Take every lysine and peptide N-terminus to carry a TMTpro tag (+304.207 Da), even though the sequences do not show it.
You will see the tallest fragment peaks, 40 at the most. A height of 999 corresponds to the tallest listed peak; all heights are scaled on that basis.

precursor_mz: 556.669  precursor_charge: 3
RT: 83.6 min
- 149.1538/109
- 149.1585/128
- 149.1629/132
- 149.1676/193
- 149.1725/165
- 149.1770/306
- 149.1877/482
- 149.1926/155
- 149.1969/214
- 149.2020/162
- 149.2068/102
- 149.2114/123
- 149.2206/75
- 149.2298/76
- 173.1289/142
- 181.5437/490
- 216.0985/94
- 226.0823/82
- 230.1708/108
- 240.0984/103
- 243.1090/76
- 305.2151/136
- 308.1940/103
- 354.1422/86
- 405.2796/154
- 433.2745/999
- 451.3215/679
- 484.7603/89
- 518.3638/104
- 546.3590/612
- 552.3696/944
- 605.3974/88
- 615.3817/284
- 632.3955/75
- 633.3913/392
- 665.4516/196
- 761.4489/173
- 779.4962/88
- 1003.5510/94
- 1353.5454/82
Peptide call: QLSQQNLTK - 0.99
Formula: C60[13C]14H128N16[15N]4O22; Calculated mass: 1666.9863 Da; Explained intensity: 57%; Bonds covered: 8 of 8; Protein match: Adenomatous polyposis coli protein (Apc, Q61315); Measured neutral mass: 1666.985 Da; Order taken from the database: none
Interpreted peaks: [(433.2745, "b1"), (552.3696, "y2"), (451.3215, "y1"), (546.3590, "b2"), (633.3913, "b3"), (615.3817, "b3-H2O"), (665.4516, "y3"), (761.4489, "b4"), (405.2796, "a1"), (305.2151, "whole tag"), (518.3638, "a2"), (216.0985, "internal SQ"), (1003.5510, "b6"), (605.3974, "a3"), (779.4962, "y4"), (243.1090, "internal QN")]

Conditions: Sample source (organism): Mus musculus. The sample: strain: Ts65Dn x B6C3F1 offspring; material: cerebral cortex synaptic fraction; extract: Triton-insoluble synaptic fraction. For digestion, trypsin was used. Instrument = Orbitrap Fusion.